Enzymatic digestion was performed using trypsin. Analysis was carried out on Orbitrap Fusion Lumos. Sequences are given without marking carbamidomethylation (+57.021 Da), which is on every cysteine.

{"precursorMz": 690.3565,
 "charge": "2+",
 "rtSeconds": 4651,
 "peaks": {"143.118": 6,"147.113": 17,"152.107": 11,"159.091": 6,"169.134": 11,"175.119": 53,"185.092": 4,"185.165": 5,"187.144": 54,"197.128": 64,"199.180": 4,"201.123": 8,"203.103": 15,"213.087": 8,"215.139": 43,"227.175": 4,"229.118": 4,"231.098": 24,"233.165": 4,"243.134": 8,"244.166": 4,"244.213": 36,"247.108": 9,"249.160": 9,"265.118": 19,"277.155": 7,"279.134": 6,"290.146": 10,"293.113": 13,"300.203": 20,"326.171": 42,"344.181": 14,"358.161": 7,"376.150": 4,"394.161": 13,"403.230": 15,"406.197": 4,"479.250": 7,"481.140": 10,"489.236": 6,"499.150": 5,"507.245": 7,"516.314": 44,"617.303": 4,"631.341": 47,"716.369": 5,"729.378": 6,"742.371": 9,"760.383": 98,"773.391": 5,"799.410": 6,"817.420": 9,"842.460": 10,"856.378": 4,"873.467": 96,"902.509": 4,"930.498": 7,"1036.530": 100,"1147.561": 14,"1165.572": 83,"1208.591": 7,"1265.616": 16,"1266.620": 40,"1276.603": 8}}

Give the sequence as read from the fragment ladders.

The uncharged mass of the precursor at m/z 690.3565 (2+) is 1378.698 Da.

From a start of water plus a proton (19.018), the y ions read from the C-terminal end:
y1 175.119: +156.101 = R
y2 290.146: +115.027 = D
y3 403.230: +113.084 = L/I
y4 516.314: +113.084 = L/I
y5 631.341: +115.027 = D
y6 760.383: +129.042 = E
y7 873.467: +113.084 = L/I
y8 1036.530: +163.063 = Y
y9 1165.572: +129.042 = E
y10 1266.620: +101.048 = T
Whole peptide (MH+) minus the last y ion: 113.09 = L/I

With a proton (1.007) as the starting point, the b ladder from the N-terminus reads:
b2 215.139: +214.132 = a gap (could be L/I + T, in either order)
b3 344.181: +129.042 = E
b4 507.245: +163.064 = Y

This spectrum was matched to LTEYLEDLLDR, which has a computed mass of 1378.698 Da. These steps cannot tell L from I.

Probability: 99%
Interpreted peaks: 175.119: y1; 187.144: a2; 197.128: b2-H2O; 199.180: internal-LL-CO; 201.123: internal-DL-CO; 203.103: internal-TE-CO; 213.087: internal-TE-H2O; 215.139: b2; 227.175: internal-LL; 229.118: internal-DL; 231.098: internal-TE; 243.134: internal-LE; 249.160: internal-YL-CO; 265.118: internal-EY-CO; 277.155: internal-YL; 290.146: y2; 293.113: internal-EY; 326.171: b3-H2O; 344.181: b3; 358.161: internal-LED; 376.150: internal-TEY-H2O; 394.161: internal-TEY; 403.230: y3; 406.197: internal-EYL; 479.250: a4; 489.236: b4-H2O; 507.245: b4; 516.314: y4; 631.341: y5; 742.371: y6-H2O; 760.383: y6; 873.467: y7; 1036.530: y8; 1147.561: y9-H2O; 1165.572: y9; 1266.620: y10